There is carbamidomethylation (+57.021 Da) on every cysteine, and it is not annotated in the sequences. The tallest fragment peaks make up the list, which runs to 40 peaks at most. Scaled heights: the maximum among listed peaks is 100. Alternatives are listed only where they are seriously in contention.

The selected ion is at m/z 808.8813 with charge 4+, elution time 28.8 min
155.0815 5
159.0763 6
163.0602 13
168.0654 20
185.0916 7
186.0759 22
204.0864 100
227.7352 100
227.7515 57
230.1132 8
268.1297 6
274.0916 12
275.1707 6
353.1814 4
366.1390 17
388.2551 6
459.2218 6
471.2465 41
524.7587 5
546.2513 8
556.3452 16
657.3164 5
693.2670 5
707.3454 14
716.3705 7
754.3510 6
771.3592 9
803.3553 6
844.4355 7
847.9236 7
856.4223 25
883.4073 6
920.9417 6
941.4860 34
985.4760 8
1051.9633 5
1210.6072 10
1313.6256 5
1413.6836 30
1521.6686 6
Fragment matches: 716.37 y7+, 844.44 y8+ +Q, 941.49 y9+ +P, 471.25 y9++, 856.42 y16++
Rank 1: [+42.0106]-MPSPQTDTPGPELQSPKEAEEPQTPAQGSR [weak]
Measured neutral mass: 3231.496 Da

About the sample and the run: Peptides were generated by digestion with trypsin. Dissociation method: HCD.